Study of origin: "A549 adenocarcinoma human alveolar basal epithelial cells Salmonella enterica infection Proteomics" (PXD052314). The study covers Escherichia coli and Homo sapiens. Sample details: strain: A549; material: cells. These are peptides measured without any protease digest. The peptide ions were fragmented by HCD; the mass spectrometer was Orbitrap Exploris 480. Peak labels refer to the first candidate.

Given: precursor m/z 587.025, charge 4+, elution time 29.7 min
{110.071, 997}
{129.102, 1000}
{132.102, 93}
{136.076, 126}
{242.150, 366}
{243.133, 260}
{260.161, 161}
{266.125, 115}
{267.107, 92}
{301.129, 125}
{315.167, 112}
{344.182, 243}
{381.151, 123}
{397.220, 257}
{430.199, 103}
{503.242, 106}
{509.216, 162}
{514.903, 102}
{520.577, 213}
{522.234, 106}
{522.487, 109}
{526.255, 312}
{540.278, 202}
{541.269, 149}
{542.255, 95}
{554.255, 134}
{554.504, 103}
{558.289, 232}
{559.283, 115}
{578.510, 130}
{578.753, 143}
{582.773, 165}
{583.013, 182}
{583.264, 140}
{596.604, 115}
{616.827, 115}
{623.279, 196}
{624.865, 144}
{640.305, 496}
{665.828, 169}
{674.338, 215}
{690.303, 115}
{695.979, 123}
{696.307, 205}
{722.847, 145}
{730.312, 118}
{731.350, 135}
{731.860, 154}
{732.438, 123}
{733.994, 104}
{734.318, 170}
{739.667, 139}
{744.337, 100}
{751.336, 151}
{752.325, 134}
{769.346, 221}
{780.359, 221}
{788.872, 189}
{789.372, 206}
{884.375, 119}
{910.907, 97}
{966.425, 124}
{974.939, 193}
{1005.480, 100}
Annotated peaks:
| m/z | ion |
|---|---|
| 132.102 | y1 +L |
| 260.161 | y2 +Q |
| 397.220 | y3 +H |
| 640.305 | y5 +NE |
| 769.346 | y6 +E |
| 884.375 | y7 +D |
| 744.337 | y12^2 |
| 542.255 | y13^3 +H |
| 596.604 | y14^3 +Y |
| 739.667 | y18^3 |
| 315.167 | b3 +KAD |
| 558.289 | b5 +KD |
| 1005.480 | b8 +YHF |
| 503.242 | b8^2 |
| 616.827 | b10^2 +KV |
| 674.338 | b11^2 +D |
| 788.872 | b13^2 +ND |
| 974.939 | b16^2 +ENE |
| 695.979 | b17^3 +H |
| 242.150 | y2-H2O |
| 243.133 | y2-NH3 |
| 623.279 | y5-NH3 |
| 751.336 | y6-H2O |
| 752.325 | y6-NH3 |
| 540.278 | b5-H2O |
| 665.828 | b11-NH3^2 |
| 722.847 | b12-NH3^2 |
| 780.359 | b13-NH3^2 |
| 966.425 | b16-NH3^2 |
| 582.773 | p-NH3^4 |
| 266.125 | int. HQ |
| 267.107 | int. EH |
| 301.129 | int. YH |
| 381.151 | int. NEH |
| 110.071 | immonium H |
| 136.076 | immonium Y |
| 696.307 | b17^3+i |
| 789.372 | b13^2+i |
Shortlist:
- KADKDYHFKVDNDENEHQL, probability 99%
Theoretical neutral mass: 2344.0720 Da
Matched intensity: 61%
Bond coverage: 14 of 18
Protein match: Nucleophosmin (NPM1, P06748)
Position in protein: 24-42
Measured neutral mass: 2344.071 Da
Residues the ladder does not order: A2-D3, K4-D5, K9-V10, N15-E16